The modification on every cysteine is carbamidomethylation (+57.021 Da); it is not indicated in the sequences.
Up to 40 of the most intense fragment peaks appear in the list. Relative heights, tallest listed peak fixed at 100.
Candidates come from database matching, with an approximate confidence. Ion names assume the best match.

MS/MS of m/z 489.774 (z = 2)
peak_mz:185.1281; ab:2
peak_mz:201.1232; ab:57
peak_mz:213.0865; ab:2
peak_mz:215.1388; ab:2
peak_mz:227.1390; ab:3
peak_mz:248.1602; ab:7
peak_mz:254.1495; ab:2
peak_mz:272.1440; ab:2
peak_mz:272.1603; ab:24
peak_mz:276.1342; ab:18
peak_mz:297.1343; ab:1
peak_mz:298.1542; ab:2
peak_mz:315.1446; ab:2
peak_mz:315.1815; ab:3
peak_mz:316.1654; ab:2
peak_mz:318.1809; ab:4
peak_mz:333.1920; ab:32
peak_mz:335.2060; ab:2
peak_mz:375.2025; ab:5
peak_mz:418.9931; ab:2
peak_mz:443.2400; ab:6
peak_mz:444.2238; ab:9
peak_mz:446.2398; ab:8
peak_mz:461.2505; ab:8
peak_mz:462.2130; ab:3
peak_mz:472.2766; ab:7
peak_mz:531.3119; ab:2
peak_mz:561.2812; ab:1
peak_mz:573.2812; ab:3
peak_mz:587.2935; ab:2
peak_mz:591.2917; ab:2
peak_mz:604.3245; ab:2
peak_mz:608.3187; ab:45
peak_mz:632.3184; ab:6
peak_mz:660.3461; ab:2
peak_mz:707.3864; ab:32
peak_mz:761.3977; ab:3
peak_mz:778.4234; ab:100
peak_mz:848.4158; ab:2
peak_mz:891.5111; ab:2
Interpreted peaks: LA internal = 185.1281 | b2 = 201.1232 | b3-H2O = 254.1495 | b3 = 272.1603 | FQ internal = 276.1342 | QW internal = 315.1446 | y2-H2O = 315.1815 | y2-NH3 = 316.1654 | AVF internal = 318.1809 | y2 = 333.1920 | VFQ internal = 375.2025 | y3-H2O = 443.2400 | y3-NH3 = 444.2238 | AVFQ internal = 446.2398 | y3 = 461.2505 | FQW internal = 462.2130 | VFQW internal = 561.2812 | y4-NH3 = 591.2917 | y4 = 608.3187 | y5 = 707.3864 | y6-NH3 = 761.3977 | y6 = 778.4234 | y7 = 891.5111
Proposed peptide: SLAVFQWK
Match probability: 99%
Modifications: none
Molecular formula: C48H71N11O11
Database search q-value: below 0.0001
Organism: Chaetomium thermophilum
Residues whose order the peaks leave open: W7-K8

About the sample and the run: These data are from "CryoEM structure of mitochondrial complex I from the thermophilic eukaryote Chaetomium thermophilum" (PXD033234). The biological source of the sample is Thermochaetoides thermophila. Recorded for this sample: material: purified mitochondrial complex I. The enzyme used for digestion was trypsin. MS/MS on Orbitrap Fusion Lumos, fragmentation by HCD.